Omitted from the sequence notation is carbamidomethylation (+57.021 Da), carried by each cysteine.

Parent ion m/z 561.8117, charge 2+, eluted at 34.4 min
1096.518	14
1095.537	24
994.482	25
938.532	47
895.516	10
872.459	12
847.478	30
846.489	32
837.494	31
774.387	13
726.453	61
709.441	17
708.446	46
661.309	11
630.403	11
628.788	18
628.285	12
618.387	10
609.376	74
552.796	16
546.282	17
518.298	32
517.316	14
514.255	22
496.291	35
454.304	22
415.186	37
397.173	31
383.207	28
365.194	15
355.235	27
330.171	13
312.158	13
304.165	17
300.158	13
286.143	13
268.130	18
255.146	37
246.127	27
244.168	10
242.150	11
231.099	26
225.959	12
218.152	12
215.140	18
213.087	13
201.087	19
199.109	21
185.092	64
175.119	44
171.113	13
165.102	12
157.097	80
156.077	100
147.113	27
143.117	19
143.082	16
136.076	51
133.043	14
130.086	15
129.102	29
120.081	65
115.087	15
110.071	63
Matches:
* SPTEVLIQVH, very strong, 99%
Mods: none; Molecular formula: C50H83N13O16; Monoisotopic mass: 1121.6081 Da; Matched intensity: 54%; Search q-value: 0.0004; Specificity: one end was not made by the enzyme; Residues whose order the peaks leave open: none
Ion assignments: 156.077 [y_1] | 157.097 [a_2] | 609.376 [y_5] | 185.092 [b_2] | 110.071 [H immonium] | 938.532 [y_8] | 708.446 [y_6] | 255.146 [y_2] | 415.186 [b_4] | 496.291 [y_4] | 518.298 [y_9++] | 397.173 [b_4-H2O] | 837.494 [y_7] | 383.207 [y_3] | 355.235 [internal-LIQ] | 231.099 [internal-TE] | 454.304 [internal-VLIQ] | 514.255 [b_5] | 199.109 [internal-PT] | 268.130 [b_3-H2O] | 365.194 [y_3-H2O] | 286.143 [b_3] | 213.087 [internal-TE-H2O] | 312.158 [internal-TEV-H2O] | 330.171 [internal-TEV] | 171.113 [internal-PT-CO] | 242.150 [internal-IQ]

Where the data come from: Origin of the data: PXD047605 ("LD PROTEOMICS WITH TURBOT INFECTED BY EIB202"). The sample was sourced from Scophthalmus maximus. The sample: material: liver lipid droplets; time: 48 hours post-injection; treatment: PBS injection (control). Digest: trypsin. Acquisition details: instrument Q Exactive HF, fragmentation HCD.